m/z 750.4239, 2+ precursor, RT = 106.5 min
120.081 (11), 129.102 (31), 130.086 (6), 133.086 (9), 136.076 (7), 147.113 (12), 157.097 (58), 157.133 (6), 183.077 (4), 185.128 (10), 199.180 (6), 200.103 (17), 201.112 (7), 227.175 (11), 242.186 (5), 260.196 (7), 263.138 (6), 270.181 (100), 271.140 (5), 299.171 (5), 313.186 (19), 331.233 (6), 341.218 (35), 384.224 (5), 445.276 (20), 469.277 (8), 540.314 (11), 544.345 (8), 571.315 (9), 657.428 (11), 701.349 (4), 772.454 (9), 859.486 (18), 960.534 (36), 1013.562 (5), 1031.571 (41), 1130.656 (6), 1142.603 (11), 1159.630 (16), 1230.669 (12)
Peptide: [Carbamyl]-ILAQATSDLVNAIK
P(correct): 90%
Other contenders: none found
Modified residues: carbamylation on the N-terminus | Chemical formula: C65H114N18O22 | Mass error: -1.5 ppm | Backbone bonds with an ion: 13 of 13 | From protein: Talin-1 (TLN1, Q9Y490) | Protein positions: 828-841 | Protein's organism: Homo sapiens | Neutral mass: 1498.833 Da | Residues whose order the peaks leave open: none
Ions assigned: b2 (270.181) | b1 (157.097) | y10 (1031.571) | y9 (960.534) | b3 (341.218) | a1 (129.102) | y4 (445.276) | LAQ internal (313.186) | y8 (859.486) | AQ internal (200.103) | y11 (1159.630) | y1 (147.113) | y12 (1230.669) | y6 (657.428) | b5 (540.314) | y11-NH3 (1142.603) | LA internal (185.128) | y11-H2O(2+) (571.315) | y7 (772.454) | b4 (469.277) | y5 (544.345) | y2 (260.196) | y3 (331.233) | y1-NH3 (130.086) | LA-CO internal (157.133) | AQA internal (271.140) | a2 (242.186) | NAI internal (299.171) | y10-H2O (1013.562) | LAQA internal (384.224)

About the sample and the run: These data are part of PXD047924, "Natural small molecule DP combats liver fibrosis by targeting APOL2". The sample under study is from Homo sapiens. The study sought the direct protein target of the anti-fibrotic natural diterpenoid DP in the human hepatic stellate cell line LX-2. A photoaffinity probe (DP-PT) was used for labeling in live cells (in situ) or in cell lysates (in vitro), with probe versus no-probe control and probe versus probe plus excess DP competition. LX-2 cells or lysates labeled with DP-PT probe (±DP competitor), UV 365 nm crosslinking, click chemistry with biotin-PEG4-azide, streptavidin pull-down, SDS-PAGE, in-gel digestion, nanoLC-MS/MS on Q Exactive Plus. Sample details: strain: LX-2; material: hepatic stellate cell lysate (in vitro labeling); comparison: 10 µM DP-PT probe versus 10 µM DP-PT probe plus 50 µM DP. Proteins were cut into peptides with trypsin. For these spectra the fragmentation method was HCD.